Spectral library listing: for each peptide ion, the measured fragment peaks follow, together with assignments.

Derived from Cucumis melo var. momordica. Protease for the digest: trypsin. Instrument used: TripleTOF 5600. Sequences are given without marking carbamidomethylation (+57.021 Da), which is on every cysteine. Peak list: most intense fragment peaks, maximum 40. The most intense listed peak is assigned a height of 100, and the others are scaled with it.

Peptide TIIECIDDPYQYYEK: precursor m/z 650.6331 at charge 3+
101.071 13 imm. Q
120.080 32
129.104 19 y1-H2O
130.081 25
136.075 51 imm. Y
147.114 23 y1
185.075 15
187.143 100 a2
199.180 40 II-CO internal
215.140 69 b2
227.177 18 II internal
276.149 14
328.225 19 b3
335.155 19
355.233 31
389.174 15
439.218 23 y3
456.186 13
457.273 16 b4
526.291 16
563.254 30
602.279 37 y4
603.290 21
617.305 28 b5
619.300 14
669.314 17
713.323 34 y5-NH3
730.341 45 y5
761.377 22
848.374 58
893.410 29 y6
894.399 27
907.412 16
947.439 21
960.431 19 b8
990.457 54 y7
1059.462 14
1075.495 89
1105.473 16 y8
1220.523 37 y9
Probability: 99%